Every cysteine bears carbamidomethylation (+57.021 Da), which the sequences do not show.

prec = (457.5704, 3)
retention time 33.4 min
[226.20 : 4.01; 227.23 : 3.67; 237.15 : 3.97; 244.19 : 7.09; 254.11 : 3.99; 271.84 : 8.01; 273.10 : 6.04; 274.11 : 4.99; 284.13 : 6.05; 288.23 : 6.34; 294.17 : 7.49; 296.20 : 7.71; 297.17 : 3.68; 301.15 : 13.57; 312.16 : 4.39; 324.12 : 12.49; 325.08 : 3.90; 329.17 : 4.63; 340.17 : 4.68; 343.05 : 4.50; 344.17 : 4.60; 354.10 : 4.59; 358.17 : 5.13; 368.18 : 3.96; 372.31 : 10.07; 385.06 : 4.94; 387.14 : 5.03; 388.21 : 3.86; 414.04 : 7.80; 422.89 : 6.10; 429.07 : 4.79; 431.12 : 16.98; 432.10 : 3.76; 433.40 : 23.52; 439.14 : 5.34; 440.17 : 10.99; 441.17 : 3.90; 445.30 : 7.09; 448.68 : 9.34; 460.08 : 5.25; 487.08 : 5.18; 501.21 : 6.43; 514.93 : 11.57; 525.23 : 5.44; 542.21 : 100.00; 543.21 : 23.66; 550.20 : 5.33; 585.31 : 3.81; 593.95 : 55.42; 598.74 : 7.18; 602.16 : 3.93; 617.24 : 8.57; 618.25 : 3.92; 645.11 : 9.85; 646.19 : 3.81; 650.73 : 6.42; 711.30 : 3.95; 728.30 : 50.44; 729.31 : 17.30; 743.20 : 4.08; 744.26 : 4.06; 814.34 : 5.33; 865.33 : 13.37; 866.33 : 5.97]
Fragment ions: {"y5": 542.21, "y5^2": 271.84, "y6 +W": 728.30, "y7 +H": 865.33, "y7^2": 433.40, "y8^2 +Y": 514.93, "y9^2 +A": 550.20, "y10^2 +S": 593.95, "b4": 343.05, "b11^2": 598.74, "y5-17": 525.23, "b3-18": 254.11, "y5 M+1": 543.21, "y6 M+1": 729.31, "y7 M+1": 866.33}
Rank 1: ALSAYHWPGNVR
Conf.: confident, 99%
PTMs: none | Formula: C63H91N19O16 | Precursor mass error: +0.2 ppm | Share of listed intensity explained: 53% | Organism: Bacillus subtilis | Precursor neutral mass: 1369.689 Da

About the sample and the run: The biological source of the sample is Bacillus subtilis subsp. subtilis NCIB 3610 = ATCC 6051 = DSM 10. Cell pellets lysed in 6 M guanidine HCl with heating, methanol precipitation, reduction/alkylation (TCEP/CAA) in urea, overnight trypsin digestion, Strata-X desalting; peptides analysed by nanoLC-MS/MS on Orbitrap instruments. The sample: strain: NCIB 3610; material: pellicle biofilm cells; time: 28 h. Proteolytic enzyme: trypsin. Fragmented using HCD. MS2 resolution: low (0.5 m/z tolerance).